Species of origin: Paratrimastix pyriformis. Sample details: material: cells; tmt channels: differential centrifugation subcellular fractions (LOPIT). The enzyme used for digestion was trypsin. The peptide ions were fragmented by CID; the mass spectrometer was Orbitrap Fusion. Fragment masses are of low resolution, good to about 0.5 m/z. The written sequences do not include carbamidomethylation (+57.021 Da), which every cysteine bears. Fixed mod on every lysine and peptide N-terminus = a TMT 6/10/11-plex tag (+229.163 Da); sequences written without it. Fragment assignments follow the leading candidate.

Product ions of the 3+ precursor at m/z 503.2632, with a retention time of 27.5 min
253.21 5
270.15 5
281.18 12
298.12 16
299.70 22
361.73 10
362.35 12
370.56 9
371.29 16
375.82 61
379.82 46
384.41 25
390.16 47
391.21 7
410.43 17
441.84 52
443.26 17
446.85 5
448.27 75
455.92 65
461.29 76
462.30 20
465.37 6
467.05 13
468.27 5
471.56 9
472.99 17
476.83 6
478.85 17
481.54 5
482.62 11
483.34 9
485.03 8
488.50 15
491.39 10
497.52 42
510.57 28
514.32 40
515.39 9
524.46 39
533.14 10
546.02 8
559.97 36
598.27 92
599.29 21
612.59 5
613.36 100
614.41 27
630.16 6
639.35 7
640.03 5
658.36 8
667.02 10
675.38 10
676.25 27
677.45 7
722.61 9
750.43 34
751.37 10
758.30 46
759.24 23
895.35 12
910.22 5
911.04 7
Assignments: 390.16 (y4); 461.29 (y5 +A); 598.27 (y6 +H); 299.70 (y6 2+); 758.30 (y7 +C); 379.82 (y7 2+); 895.35 (y8 +H); 448.27 (y8 2+); 533.14 (y10 2+ +AV); 443.26 (b2 +NV); 514.32 (b3 +A); 613.36 (b4 +V); 750.43 (b5 +H); 375.82 (b5 2+); 455.92 (b6 2+ +C); 524.46 (b7 2+ +H); 559.97 (b8 2+ +A); 446.85 (b6-H2O 2+); 658.36 (b11-H2O 2+); 391.21 (y4 isotope); 462.30 (y5 isotope); 515.39 (b3 isotope); 599.29 (y6 isotope); 614.41 (b4 isotope); 751.37 (b5 isotope); 759.24 (y7 isotope)
Candidate: NVAVHCHAGTGR
ID confidence: 0.99
Modifications: only the fixed ones | Elemental formula: C59[13C]4H103N22[15N]O18S | Explained intensity: 66% | Bond coverage: 7 of 11 | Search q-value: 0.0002 | Species: Paratrimastix pyriformis | Precursor neutral mass: 1506.768 Da | Residues whose order the peaks leave open: N1-V2, G9-R12